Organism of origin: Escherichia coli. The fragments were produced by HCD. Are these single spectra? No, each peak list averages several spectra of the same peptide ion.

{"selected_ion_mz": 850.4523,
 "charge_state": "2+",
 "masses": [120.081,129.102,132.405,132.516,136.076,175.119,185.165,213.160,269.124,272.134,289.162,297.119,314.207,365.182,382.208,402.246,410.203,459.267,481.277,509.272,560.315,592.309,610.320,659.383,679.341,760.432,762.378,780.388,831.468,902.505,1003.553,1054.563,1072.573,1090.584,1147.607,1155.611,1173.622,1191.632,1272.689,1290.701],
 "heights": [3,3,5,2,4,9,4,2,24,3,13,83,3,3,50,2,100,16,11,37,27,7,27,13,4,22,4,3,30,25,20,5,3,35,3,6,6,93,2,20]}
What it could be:
1. Q[-17.0265]GGALVTSTAATVTGINR, 0.99
Elemental formula: C71H122N22O26; Theoretical neutral mass: 1698.8901 Da; Share of listed intensity explained: 95%; Cleavages seen: 14 of 17; Species: Escherichia coli; Residues whose order the peaks leave open: Q1-A4
Peak assignments: 175.119 [y1], 185.165 [internal-LV-CO], 213.160 [internal-LV], 269.124 [a4], 272.134 [y2-NH3], 289.162 [y2], 297.119 [b4], 314.207 [internal-LVT], 382.208 [a5], 402.246 [y3], 410.203 [b5], 459.267 [y4], 481.277 [a6], 509.272 [b6], 560.315 [y5], 592.309 [b7-H2O], 610.320 [b7], 659.383 [y6], 679.341 [b8-H2O], 760.432 [y7], 780.388 [b9-H2O], 831.468 [y8], 902.505 [y9], 1003.553 [y10], 1072.573 [y11-H2O], 1090.584 [y11], 1173.622 [y12-H2O], 1191.632 [y12], 1272.689 [y13-H2O], 1290.701 [y13]